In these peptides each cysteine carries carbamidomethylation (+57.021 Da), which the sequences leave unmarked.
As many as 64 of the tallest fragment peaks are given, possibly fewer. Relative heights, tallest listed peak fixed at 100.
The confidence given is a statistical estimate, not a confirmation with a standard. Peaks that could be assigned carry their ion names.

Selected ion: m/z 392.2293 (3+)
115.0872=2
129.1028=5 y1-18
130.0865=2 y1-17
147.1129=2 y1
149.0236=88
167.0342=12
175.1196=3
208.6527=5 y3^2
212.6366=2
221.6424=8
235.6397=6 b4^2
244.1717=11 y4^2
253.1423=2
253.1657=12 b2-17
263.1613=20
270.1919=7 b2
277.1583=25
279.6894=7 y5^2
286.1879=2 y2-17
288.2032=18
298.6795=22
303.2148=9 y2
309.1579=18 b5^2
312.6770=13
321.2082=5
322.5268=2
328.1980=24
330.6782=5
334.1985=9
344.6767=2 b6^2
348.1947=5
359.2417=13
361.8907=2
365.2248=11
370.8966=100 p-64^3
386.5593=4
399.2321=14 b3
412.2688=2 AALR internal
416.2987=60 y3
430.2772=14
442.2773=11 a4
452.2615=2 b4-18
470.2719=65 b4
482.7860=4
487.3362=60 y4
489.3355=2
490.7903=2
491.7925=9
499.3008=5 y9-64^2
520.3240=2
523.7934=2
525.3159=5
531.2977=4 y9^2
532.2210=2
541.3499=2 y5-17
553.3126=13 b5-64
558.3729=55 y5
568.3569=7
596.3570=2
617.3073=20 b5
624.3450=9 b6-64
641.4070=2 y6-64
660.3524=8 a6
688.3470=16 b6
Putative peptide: LREAM(ox)AALRK
Match confidence: very high, 99%
Alternatives: nothing close
Chemical formula: C49H91N17O14S | Matched intensity: 61% | Bond coverage: 9 of 9 | Protein's organism: Homo sapiens

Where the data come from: Sample origin: Homo sapiens. Proteins were digested with trypsin. MS/MS fragmentation: HCD.